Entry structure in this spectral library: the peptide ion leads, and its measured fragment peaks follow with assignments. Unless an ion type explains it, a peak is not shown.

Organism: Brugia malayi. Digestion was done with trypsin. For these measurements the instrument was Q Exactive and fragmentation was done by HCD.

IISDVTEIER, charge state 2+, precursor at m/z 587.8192
102.055 34 imm. E
112.087 33 imm. R-NH3
158.092 56 y1-NH3
173.128 41 int. IS-CO
175.071 23 int. SD-CO
175.118 230 y1
183.112 55 int. IS-H2O
199.180 821 a2
201.122 70 int. IS
203.065 55 int. SD
203.102 31 int. TE-CO
213.086 29 int. TE-H2O
215.138 56 int. EI-CO
227.174 226 b2
231.096 69 int. TE
243.133 37 int. EI
287.133 36 y2-NH3
298.138 36 int. ISD-H2O
302.133 57 int. SDV
304.160 36 y2
314.206 23 b3
316.148 38 int. ISD
400.216 26 y3-NH3
403.180 27 int. SDVT
415.217 23 int. ISDV
417.243 82 y3
429.232 20 b4
546.284 45 y4
578.811 24 prec-H2O²⁺
647.332 195 y5
746.400 203 y6
861.427 108 y7
930.451 34 y8-H2O
948.458 999 y8
1061.543 67 y9
Conf.: 99%

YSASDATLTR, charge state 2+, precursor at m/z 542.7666
112.087 15 imm. R-NH3
131.081 65 int. SA-CO
136.075 999 imm. Y
155.082 10 int. AT-H2O
158.092 17 y1-NH3
159.076 80 int. SA
173.091 13 int. AT
175.118 108 y1
187.143 13 int. TL-CO
203.065 32 int. SD
215.139 32 int. TL
223.107 257 a2
233.091 212 b2-H2O
251.102 142 b2
256.091 32 int. ASD-H2O
259.139 56 y2-NH3
274.102 32 int. ASD
276.166 52 y2
304.128 73 b3-H2O
372.223 13 y3-NH3
375.150 12 int. SDAT
389.249 43 y3
490.297 67 y4
533.758 37 prec-H2O²⁺
561.333 252 y5
676.360 128 y6
745.380 12 y7-H2O
763.392 235 y7
816.419 12 y8-H2O
834.428 325 y8
903.446 38 y9-H2O
921.461 177 y9
Conf.: 99%

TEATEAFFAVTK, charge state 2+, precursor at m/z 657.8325
102.055 116 imm. E
120.081 709 imm. F
129.102 316 y1-H2O
130.086 85 y1-NH3
147.112 95 y1
155.081 115 int. AT-H2O
173.091 60 int. AT
191.117 55 int. AF-CO
203.102 795 a2
213.087 88 b2-H2O
219.112 83 int. AF
231.097 999 b2
248.160 263 y2
295.140 112 int. FF
302.133 170 b3
347.228 88 y3
366.180 56 int. AFF
418.263 65 y4
712.397 78 y6
783.437 73 y7
912.474 173 y8
1013.524 108 y9
1084.568 523 y10
Conf.: 99%

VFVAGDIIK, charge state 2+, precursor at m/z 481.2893
120.080 999 imm. F
129.065 17 int. AG
129.102 63 y1-H2O
130.086 61 y1-NH3
143.117 42 int. VA-CO
147.112 91 y1
171.112 85 int. VA
219.148 700 a2
228.133 10 int. VAG
244.091 179 int. AGD
247.143 381 b2
260.195 81 y2
286.138 44 int. GDI
343.159 93 int. VAGD
346.210 36 b3
357.175 110 int. AGDI
373.279 17 y3
545.328 103 y5
616.363 250 y6
715.431 505 y7
862.501 81 y8
Conf.: 99%